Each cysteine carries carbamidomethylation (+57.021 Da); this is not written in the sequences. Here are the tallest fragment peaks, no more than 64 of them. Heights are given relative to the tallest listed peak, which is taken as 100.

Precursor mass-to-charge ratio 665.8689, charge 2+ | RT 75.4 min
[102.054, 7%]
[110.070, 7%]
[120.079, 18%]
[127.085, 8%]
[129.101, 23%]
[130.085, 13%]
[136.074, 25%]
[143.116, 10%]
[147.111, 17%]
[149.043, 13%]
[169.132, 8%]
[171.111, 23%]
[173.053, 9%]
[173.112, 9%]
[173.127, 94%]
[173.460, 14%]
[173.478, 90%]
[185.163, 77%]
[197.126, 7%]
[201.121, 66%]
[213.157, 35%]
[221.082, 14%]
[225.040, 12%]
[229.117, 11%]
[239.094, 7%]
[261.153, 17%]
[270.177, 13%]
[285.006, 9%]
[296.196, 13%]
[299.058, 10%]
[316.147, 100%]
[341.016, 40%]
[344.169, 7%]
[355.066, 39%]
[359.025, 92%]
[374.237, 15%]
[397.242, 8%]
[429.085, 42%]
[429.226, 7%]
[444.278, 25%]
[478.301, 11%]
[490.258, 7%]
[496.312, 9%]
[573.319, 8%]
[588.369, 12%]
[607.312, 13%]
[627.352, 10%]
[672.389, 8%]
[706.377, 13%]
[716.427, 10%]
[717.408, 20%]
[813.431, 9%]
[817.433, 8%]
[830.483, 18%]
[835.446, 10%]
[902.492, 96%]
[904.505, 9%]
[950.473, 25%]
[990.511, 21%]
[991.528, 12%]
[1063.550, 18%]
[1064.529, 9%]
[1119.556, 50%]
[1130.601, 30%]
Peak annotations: 147.111: y1; 607.312: y5; 706.377: y6; 902.492: y8; 1130.601: y10; 201.121: b2; 316.147: b3; 429.226: b4; 129.101: y1-H2O; 130.085: y1-NH3; 173.127: a2; 296.196: internal-PVV; 397.242: internal-PVVT; 627.352: internal-PVVTVM; 102.054: Imm-E
Peptide matches:
  TVDIPVVTVMEK	99%
Modified residues: none | Calculated mass: 1329.7214 Da | Bonds covered: 6 of 11 | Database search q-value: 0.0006 | Observed mass: 1329.723 Da | Order taken from the database: T1-V2, P5-V6, T8-E11

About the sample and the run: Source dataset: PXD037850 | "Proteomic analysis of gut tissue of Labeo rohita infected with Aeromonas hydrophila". Species of origin: Labeo rohita. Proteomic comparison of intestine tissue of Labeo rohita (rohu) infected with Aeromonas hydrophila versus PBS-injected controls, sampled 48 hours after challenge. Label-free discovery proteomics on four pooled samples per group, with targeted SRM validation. Conditions of this sample: material: intestine tissue; treatment: vehicle (PBS injection); time: 48 hours post infection. The peptides result from digestion with trypsin. Recorded with HCD fragmentation (instrument: Orbitrap Fusion).